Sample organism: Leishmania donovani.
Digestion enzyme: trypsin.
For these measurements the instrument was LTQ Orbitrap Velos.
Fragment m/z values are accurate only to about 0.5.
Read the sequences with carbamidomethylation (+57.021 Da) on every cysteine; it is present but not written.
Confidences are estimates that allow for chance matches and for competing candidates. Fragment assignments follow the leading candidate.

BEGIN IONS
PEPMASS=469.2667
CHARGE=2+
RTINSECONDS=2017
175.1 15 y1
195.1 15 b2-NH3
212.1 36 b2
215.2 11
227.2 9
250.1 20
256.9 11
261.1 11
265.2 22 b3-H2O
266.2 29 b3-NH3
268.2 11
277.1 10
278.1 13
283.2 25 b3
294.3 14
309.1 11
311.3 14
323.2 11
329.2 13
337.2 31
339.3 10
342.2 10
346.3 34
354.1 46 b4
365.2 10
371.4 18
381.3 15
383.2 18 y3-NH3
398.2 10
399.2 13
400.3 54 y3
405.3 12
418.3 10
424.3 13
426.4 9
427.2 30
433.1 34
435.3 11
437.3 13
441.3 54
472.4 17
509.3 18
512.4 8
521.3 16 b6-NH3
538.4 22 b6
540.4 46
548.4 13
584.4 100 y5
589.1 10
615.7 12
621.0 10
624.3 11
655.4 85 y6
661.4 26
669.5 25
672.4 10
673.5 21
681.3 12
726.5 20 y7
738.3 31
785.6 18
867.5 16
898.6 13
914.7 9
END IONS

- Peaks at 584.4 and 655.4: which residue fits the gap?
  The distance between the peaks is 71.0, which fits the residue mass of alanine (A), 71.0.

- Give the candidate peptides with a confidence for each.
  * NPAAIAPQR [99%]

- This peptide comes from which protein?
  Uncharacterized protein (LDBPK_091170, E9BA02), residues 349 to 357 (other genes whose proteins hold it: 3).